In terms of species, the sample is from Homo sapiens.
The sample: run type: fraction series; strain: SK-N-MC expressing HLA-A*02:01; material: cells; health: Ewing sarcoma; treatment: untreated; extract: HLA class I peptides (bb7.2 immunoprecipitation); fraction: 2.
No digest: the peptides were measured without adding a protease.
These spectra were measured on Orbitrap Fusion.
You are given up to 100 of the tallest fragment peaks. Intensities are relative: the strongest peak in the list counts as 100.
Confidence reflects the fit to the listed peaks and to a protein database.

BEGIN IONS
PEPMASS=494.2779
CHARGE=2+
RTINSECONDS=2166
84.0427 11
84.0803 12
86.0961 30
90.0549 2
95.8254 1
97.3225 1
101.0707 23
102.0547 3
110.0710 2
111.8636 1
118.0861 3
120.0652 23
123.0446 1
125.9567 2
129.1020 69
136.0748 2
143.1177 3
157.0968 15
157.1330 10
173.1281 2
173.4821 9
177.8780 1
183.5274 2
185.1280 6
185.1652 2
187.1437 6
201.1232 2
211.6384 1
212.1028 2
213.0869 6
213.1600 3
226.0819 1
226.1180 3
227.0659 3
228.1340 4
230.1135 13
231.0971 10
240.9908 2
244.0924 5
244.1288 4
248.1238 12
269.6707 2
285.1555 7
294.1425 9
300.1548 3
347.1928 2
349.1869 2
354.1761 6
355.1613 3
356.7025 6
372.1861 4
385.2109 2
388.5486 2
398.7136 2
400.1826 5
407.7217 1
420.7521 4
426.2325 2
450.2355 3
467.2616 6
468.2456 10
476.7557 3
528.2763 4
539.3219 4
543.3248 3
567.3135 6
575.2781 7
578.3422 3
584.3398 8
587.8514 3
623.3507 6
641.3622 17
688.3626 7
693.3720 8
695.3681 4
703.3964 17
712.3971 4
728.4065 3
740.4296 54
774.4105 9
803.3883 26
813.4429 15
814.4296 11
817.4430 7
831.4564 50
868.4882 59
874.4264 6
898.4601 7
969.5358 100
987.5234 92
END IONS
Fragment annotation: 84.0803 imm(K-17), 86.0961 imm(L/I), 101.0707 imm(Q), 102.0547 y(1)-18, 120.0652 y(1), 129.1020 a(2), 157.0968 b(2), 185.1652 int(LV-28), 213.1600 int(LV), 228.1340 int(VQ), 230.1135 y(2)-18, 231.0971 y(2)-17, 244.0924 int(QD), 244.1288 int(DK), 248.1238 y(2), 285.1555 b(3), 347.1928 y(3), 372.1861 a(4), 400.1826 b(4), 407.7217 y(7)-17(2+), 426.2325 b(8)-17(2+), 528.2763 b(5), 623.3507 b(6)-18, 641.3622 b(6), 703.3964 y(6), 740.4296 b(7), 813.4429 y(7)-18, 814.4296 y(7)-17, 831.4564 y(7), 868.4882 b(8)
Best hit: GVQDKLVQT (confidence 0.99)
Molecular formula: C42H74N12O15 | Calculated mass: 986.5397 Da | Precursor error: +1.6 ppm | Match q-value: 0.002 | Protein's organism: Homo sapiens | Measured neutral mass: 986.541 Da